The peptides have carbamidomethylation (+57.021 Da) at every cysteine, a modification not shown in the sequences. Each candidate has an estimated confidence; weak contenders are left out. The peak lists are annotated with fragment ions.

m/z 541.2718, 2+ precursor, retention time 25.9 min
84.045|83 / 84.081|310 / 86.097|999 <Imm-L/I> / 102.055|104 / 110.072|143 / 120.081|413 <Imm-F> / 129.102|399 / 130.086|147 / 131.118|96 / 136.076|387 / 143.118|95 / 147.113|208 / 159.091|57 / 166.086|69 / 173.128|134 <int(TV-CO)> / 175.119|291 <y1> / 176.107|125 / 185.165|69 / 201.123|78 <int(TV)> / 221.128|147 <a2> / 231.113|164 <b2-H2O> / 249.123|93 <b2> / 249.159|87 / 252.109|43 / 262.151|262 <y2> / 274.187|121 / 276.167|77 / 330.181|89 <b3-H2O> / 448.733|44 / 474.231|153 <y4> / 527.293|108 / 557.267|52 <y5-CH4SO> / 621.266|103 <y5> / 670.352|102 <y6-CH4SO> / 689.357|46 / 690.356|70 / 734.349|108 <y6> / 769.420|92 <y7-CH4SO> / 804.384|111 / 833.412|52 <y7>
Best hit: FTVIM[+15.9949]PDSR
Match confidence: 99%
Alternative assignments: none found
Mods: oxidation on M5
Monoisotopic mass: 1080.5274 Da
Mass error: +1.5 ppm
Intensity explained: 53%
Cleavages seen: 6 of 8
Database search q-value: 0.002
Protein: ABC-type uncharacterized transport system (Cthe_2708, A3DIX8)
Protein's organism: Acetivibrio thermocellus
Order taken from the database: F1-T2, P6-D7

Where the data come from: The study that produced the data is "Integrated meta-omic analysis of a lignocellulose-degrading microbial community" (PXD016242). The sample: organism: SEM1b microbial consortium (Ruminiclostridium thermocellum, Coprothermobacter proteolyticus, Methanothermobacter thermautotrophicus and others); material: cells from culture; medium: spruce cellulose medium; time: 23 h. The enzyme used for digestion was trypsin. Precursors were fragmented using HCD; instrument: Q Exactive.